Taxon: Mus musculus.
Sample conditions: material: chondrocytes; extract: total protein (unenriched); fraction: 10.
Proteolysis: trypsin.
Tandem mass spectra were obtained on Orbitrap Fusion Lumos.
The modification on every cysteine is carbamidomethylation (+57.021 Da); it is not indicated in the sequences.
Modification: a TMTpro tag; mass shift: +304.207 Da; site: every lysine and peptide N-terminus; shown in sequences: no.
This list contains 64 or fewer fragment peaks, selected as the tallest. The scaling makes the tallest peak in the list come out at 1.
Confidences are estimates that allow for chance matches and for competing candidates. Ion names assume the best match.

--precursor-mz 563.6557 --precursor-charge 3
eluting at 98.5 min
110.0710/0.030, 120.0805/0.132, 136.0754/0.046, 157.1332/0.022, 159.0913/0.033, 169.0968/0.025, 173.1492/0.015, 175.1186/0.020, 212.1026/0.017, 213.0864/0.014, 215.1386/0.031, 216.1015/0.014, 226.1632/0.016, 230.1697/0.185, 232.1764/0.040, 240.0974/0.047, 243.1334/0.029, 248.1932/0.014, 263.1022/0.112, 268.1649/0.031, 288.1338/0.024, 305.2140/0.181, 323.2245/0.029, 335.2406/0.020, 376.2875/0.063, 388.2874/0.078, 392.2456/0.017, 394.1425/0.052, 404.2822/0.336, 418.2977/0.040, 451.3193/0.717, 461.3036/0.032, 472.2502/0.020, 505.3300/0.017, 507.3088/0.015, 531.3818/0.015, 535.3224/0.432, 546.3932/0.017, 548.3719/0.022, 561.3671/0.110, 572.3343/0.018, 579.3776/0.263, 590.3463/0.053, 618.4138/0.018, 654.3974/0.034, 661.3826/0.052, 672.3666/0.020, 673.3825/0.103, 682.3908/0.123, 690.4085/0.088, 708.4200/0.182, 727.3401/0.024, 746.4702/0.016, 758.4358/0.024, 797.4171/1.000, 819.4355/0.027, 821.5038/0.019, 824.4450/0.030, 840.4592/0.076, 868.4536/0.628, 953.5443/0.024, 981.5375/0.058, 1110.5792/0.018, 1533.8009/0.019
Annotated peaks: 120.0805 F immonium, 215.1386 int LE-CO, 226.1632 y1++, 243.1334 int LE, 263.1022 int FD, 305.2140 cleaved tag, 376.2875 a1, 394.1425 int MFD, 404.2822 b1, 451.3193 y1, 535.3224 b2, 561.3671 y2-H2O, 579.3776 y2, 654.3974 a3, 682.3908 b3, 690.4085 y3-H2O, 708.4200 y3, 797.4171 b4, 821.5038 y4, 840.4592 a5, 868.4536 b5, 953.5443 a6, 981.5375 b6, 1110.5792 b7
Candidate sequences:
* VMFDALEQK, 0.99
Mods: only the fixed ones
Molecular formula: C64[13C]14H127N13[15N]4O21S
Monoisotopic mass: 1687.9464 Da
Mass error: -0.7 ppm
Intensity explained: 78%
Backbone bonds with an ion: 8 of 8
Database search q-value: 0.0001
Protein: Ubiquitin carboxyl-terminal hydrolase 47 (Usp47, Q8BY87)
Protein positions: 279-287
Stretches of unproven order: none